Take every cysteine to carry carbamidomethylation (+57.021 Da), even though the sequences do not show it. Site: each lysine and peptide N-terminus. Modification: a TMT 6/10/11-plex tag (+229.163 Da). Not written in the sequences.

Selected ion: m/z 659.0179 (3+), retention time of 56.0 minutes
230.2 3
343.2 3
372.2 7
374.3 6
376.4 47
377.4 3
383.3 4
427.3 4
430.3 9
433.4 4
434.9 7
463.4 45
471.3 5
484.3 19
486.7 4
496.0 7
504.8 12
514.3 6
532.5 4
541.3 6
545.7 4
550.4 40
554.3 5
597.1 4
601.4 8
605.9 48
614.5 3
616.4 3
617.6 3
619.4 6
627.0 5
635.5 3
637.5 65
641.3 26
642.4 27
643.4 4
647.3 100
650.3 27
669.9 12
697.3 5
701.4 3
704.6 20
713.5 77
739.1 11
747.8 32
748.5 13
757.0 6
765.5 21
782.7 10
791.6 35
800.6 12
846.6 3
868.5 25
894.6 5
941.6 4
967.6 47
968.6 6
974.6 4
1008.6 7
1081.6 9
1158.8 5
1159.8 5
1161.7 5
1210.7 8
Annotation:
  713.5 b11(2+)
  637.5 y4
  605.9 b9(2+)
  967.6 b7
  376.4 y1
  463.4 y2
  550.4 y3
  791.6 b13-18(2+)
  747.8 b12-18(2+)
  642.4 b4
  868.5 b6
  765.5 y5
  704.6 b11-18(2+)
  484.3 b7(2+)
  504.8 y7(2+)
  669.9 b10(2+)
  800.6 b13(2+)
  430.3 b2
  1081.6 b8
  1210.7 b9
  1008.6 y7
  757.0 b12(2+)
  968.6 b7 M+1
  541.3 b8(2+)
  554.3 y8(2+)
  894.6 y6
  383.3 y5(2+)
  643.4 b4 M+1
  377.4 y1 M+1
Match: SLPDPEVNEQSSSK
ID confidence: secure, 99%
Modified residues: only the fixed ones
Chemical formula: C78[13C]8H141N19[15N]2O31
Calculated monoisotopic mass: 1974.0311 Da
Precursor mass error: +0.4 ppm
Matched intensity: 67%
Bonds covered: 10 of 13
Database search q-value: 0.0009
Precursor neutral mass: 1974.032 Da
Termini: one end was not made by the enzyme

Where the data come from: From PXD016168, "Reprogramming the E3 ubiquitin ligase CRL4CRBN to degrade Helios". Organism: Homo sapiens. The sample: run type: fraction series; strain: Jurkat; material: cells; health: T-cell acute lymphoblastic leukemia cell line; time: 4 hours; tmt channels: vehicle (DMSO) x3, ALV1 1 µM, ALV2 1 µM; fraction: 22. Cleavage enzyme: trypsin. Which instrument and fragmentation? Orbitrap Fusion Lumos and CID. Expect fragment mass errors of up to 0.5 m/z.